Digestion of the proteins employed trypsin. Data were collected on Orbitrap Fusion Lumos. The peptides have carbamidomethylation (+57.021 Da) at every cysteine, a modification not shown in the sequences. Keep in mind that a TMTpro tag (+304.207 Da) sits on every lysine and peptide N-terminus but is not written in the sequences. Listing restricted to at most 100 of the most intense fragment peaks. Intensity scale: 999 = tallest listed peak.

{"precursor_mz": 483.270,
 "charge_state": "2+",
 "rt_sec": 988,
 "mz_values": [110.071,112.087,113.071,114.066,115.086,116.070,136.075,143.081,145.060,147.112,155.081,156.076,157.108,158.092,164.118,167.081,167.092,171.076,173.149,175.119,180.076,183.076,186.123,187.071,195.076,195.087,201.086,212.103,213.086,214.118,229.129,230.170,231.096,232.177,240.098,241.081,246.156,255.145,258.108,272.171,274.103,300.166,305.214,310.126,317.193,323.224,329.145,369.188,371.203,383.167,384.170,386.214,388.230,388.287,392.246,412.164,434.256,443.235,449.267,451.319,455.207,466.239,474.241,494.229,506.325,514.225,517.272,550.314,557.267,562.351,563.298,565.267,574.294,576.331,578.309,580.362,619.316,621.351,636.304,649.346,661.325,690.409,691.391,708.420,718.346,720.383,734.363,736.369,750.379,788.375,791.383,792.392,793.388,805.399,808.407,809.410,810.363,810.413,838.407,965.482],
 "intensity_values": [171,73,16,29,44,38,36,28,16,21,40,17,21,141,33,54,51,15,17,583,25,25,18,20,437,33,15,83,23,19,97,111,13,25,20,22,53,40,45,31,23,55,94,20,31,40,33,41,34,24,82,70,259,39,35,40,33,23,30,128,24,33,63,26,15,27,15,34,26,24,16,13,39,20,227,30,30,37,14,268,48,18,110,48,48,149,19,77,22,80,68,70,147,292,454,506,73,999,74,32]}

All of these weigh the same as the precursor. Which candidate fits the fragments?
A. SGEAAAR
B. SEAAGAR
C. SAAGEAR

Result: A, SGEAAAR.

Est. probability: 0.99
Marked peaks: 175.119 y1 | 246.156 y2 | 317.193 y3 | 388.230 y4 | 517.272 y5 | 574.294 y6 | 392.246 b1 | 449.267 b2 | 578.309 b3 | 649.346 b4 | 720.383 b5 | 157.108 y1-H2O | 158.092 y1-NH3 | 229.129 y2-NH3 | 300.166 y3-NH3 | 371.203 y4-NH3 | 557.267 y6-NH3 | 550.314 a3 | 621.351 a4 | 214.118 int AAA | 240.098 int GEA-H2O | 258.108 int GEA | 329.145 int GEAA | 112.087 immonium R-NH3 | 305.214 tag ion